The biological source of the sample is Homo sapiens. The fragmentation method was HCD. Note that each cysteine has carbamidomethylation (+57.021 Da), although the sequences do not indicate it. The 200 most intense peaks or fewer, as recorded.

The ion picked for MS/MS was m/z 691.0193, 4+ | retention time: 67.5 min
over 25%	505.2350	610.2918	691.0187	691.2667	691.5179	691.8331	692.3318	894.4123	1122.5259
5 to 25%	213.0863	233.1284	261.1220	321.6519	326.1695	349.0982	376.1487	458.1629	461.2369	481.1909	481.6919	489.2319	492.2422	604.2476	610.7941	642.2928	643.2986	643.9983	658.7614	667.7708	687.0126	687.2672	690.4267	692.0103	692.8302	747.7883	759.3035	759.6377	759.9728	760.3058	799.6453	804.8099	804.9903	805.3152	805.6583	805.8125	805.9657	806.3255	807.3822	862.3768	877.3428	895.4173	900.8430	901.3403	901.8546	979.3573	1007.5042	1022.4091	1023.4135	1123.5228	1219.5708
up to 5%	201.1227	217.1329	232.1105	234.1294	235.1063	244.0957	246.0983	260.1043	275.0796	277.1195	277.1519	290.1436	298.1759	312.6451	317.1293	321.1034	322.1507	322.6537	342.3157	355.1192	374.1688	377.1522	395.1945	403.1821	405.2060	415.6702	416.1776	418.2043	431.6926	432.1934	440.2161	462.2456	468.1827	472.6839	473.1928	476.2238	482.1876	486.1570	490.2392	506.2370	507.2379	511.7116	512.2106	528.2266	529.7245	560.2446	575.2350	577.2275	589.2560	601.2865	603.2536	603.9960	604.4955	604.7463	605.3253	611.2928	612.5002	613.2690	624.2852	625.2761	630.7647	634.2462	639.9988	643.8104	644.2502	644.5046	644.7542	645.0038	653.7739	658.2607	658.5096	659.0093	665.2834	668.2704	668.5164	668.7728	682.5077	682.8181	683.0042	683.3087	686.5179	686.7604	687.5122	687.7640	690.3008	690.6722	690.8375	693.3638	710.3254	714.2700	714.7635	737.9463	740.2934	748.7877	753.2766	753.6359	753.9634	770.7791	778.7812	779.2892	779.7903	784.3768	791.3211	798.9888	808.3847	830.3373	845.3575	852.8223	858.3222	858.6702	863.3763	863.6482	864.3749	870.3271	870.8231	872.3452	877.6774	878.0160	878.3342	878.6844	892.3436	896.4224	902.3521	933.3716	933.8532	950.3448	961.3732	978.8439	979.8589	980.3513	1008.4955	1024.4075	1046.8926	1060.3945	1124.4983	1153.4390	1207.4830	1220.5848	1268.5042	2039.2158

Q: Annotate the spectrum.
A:
y2 +DR 290.14
y3 +Q 418.20
y4 +S 505.24
y5 +H 642.29
y5++ 321.65
y6++ +Y 403.18
y7 +G 862.38
y7++ 431.69
y8 +C 1022.41
y8++ 511.71
y9 +M 1153.44
y9++ 577.23
y10++ +N 634.25
y11++ +C 714.27
y12++ +E 778.78
y14++ +PF 900.84
y17+++ +FRD 740.29
y18+++ +G 759.30
y19+++ +H 804.99
y19++++ 604.00
y20+++ +C 858.32
y20++++ 644.00
y21+++ +G 877.34
y21++++ 658.26
b3 +MGC 349.10
b4 +H 486.16
b8 961.37
b8++ 481.19
b9++ +P 529.72
b10++ +F 603.25
b11++ +E 667.77
b12++ +C 747.79
b13++ +N 804.81
b14++ +M 870.33
b15++ +C 950.34
b16++ +G 978.84
b17++ +Y 1060.39
y5-H2O 624.29
y5-H2O++ 312.65
y7-NH3 845.36
y14-NH3++ 892.34
b8-NH3++ 472.68
b11-H2O++ 658.76
a3 321.10
a4 458.16
precursor-H2O++++ 686.52
precursor-NH3++++ 686.76
precursor++++ 691.02
int. GCH 355.12
int. PFE 374.17
int. HSQD 468.18
int. GFRD 476.22
y5++ iso1 322.15
y5++ iso2 322.65
y7++ iso1 432.19
b8++ iso1 481.69
y4 iso1 506.24
y4 iso2 507.24
y8++ iso1 512.21
y19++++ iso1 604.25
y19++++ iso2 604.50
y19++++ iso3 604.75
y5 iso1 643.30
y20++++ iso1 644.25
y20++++ iso2 644.50
y20++++ iso3 644.75
y21++++ iso1 658.51
b11++ iso1 668.27
b11++ iso2 668.77
precursor-NH3++++ iso1 687.01
precursor-NH3++++ iso2 687.27
precursor-NH3++++ iso3 687.51
precursor++++ iso1 691.27
precursor++++ iso2 691.52
y18+++ iso1 759.64
y18+++ iso2 759.97
y18+++ iso3 760.31
y12++ iso1 779.29
y12++ iso2 779.79
b13++ iso1 805.32
b13++ iso2 805.81
y7 iso1 863.38
y7 iso2 864.37
b14++ iso1 870.82
y21+++ iso1 877.68
y21+++ iso2 878.02
y14++ iso1 901.34
y8 iso1 1023.41

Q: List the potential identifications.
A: MGCHGFRDPFECNMCGYHSQDR 99%